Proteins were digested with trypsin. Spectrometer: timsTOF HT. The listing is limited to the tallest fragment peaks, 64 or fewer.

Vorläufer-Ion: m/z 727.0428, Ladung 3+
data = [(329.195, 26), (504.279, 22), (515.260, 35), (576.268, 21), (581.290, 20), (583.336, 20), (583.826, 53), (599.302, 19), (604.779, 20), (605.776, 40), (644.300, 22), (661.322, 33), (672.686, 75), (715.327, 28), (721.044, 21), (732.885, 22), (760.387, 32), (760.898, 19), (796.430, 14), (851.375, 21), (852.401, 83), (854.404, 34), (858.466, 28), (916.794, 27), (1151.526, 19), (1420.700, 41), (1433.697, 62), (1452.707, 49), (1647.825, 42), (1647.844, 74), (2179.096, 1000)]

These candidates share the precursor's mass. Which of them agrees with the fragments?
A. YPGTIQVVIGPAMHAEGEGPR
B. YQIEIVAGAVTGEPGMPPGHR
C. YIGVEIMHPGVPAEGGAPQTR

Selected: A, YPGTIQVVIGPAMHAEGEGPR. Tally of matched b and y ions: 14 for A, 1 for B and 0 for C.

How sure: 99%
Fragment annotation: {"329.195": "y_3+", "515.260": "y_5+", "644.300": "y_6+", "715.327": "y_7+", "852.401": "y_8+", "1151.526": "y_11+", "576.268": "y_11++", "604.779": "y_12++", "661.322": "y_13++", "1420.700": "y_14+", "760.387": "y_15++", "1647.825": "y_16+", "672.686": "y_20+++", "858.466": "b_8+", "732.885": "b_14++", "721.044": "parent-H2O+++", "2179.096": "parent+"}